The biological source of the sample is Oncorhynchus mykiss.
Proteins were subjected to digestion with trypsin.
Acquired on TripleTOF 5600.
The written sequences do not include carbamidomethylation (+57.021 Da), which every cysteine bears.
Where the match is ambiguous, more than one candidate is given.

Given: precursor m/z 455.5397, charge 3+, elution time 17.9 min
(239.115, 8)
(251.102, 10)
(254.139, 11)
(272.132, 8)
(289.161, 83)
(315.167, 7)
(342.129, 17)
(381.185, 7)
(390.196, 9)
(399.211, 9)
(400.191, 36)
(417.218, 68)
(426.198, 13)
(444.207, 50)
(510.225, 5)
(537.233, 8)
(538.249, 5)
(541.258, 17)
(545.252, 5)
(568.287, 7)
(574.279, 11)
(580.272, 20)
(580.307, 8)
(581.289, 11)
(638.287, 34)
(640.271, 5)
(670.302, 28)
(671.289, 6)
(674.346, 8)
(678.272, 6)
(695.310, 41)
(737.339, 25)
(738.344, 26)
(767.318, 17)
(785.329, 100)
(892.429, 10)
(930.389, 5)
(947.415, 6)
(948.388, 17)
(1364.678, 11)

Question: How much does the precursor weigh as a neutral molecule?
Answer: The value is 1363.597 Da, the product of (m/z − 1.00728) and 3.

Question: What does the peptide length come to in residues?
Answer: A total of 12 residues.

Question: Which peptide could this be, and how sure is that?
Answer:
1) KGEEPEDYQGGR [99%]

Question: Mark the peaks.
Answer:
272.132 y3-NH3
289.161 y3
315.167 b3
342.129 PED internal
399.211 y4-H2O
400.191 y4-NH3
417.218 y4
426.198 b4-H2O
444.207 b4
541.258 b5
670.302 b6
678.272 y6-NH3
695.310 y6
767.318 b7-H2O
785.329 b7
930.389 b8-H2O
948.388 b8

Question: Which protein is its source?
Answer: Protein disulfide-isomerase A6 (LOC110522011, A0A8C7R7T5), residues 262 to 273 (not unique: other genes encoding it, 12).

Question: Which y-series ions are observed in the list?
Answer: y3, y4 and y6.

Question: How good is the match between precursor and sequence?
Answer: Referenced to the computed m/z of 455.5408, the error is -2.3 ppm.

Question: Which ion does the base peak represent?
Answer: The signal at m/z 785.329 corresponds to b7, namely the first 7 residues (KGEEPED), charge 1+.